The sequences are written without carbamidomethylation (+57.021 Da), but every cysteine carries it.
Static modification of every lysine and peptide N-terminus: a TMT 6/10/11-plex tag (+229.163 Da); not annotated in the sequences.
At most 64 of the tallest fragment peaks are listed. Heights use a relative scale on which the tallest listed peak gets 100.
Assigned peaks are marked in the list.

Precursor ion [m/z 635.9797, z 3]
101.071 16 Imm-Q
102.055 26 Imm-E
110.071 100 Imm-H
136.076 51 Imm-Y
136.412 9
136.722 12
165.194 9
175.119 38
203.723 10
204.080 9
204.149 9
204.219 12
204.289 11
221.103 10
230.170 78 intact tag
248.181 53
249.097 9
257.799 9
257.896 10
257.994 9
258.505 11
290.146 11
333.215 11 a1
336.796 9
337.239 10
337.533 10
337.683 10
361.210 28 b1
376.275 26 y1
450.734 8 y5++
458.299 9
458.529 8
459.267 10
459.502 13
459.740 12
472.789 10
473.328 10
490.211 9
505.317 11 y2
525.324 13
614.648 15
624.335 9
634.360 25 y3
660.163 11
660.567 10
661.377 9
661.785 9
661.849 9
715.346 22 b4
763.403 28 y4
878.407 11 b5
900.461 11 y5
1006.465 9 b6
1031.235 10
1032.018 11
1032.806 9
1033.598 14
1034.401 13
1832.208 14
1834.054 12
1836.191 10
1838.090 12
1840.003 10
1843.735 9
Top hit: MPPCYQHEEEK
Match confidence: very strong, 99%
Mods: only the fixed ones | Molecular formula: C77[13C]8H130N18[15N]2O25S2 | Calculated mass: 1904.9167 Da | Protein match: Dolichyl-phosphate beta-glucosyltransferase (Alg5, Q9DB25) | Location: 34-44 | Protein's organism: Mus musculus | Measured neutral mass: 1904.917 Da

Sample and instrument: Origin (species): Mus musculus. Lysis in urea, Lys-C/trypsin digestion, TMT10plex labelling, pooled, basic pH reverse-phase fractionation into 18 fractions, nanoLC-MS/MS on Q Exactive Plus, data-dependent acquisition. Recorded for this sample: material: primary lung fibroblasts; tmt channels: control, hypoosmotic, hyperosmotic, low temperature, high temperature (duplicates) mixed in one run. The digest was prepared with trypsin. The spectra were recorded with HCD fragmentation.